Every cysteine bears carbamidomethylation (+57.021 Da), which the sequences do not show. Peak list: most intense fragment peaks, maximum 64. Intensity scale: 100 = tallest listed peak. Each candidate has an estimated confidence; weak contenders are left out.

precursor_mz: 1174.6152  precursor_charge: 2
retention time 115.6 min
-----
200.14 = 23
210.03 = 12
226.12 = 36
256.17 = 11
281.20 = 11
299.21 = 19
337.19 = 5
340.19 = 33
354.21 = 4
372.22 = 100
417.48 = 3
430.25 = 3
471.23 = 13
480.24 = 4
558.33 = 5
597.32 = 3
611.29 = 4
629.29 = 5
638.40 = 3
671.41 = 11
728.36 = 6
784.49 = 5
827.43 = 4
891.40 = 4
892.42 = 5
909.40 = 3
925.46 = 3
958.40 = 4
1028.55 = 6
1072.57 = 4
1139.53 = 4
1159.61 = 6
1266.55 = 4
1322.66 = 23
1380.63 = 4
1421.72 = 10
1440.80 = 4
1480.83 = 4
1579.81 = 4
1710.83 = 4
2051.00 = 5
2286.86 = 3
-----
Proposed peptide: AKVPEIMSAVYMEDILSVPQK
Posterior probability: 0.99
Monoisotopic mass: 2347.2167 Da | Precursor error: -0.4 ppm | Matched intensity: 75% | Cleavages seen: 12 of 20 | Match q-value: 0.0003 | From protein: Apolipoprotein B-100 (LOC106571178, A0A1S3M854) | Organism: Salmo salar | Measured neutral mass: 2347.216 Da | Stretches of unproven order: A1-K2, P4-I6, S8-A9, E13-D14, S17-V18, P19-K21
Annotation: y3 (372.22), y5 (558.33), y6 (671.41), y7 (784.49), y9 (1028.55), y10 (1159.61), y11 (1322.66), y12 (1421.72), y14 (1579.81), y15 (1710.83), b2 (200.14), b3 (299.21), b6 (638.40), y3-18 (354.21), b3-18 (281.20), PQ internal (226.12), PEI internal (340.19), PEIM internal (471.23), PEIMSA internal (629.29)

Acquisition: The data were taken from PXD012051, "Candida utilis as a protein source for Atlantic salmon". This sample is of Salmo salar origin. Sample details: material: blood plasma. The protease here was trypsin. For these measurements the instrument was Q Exactive.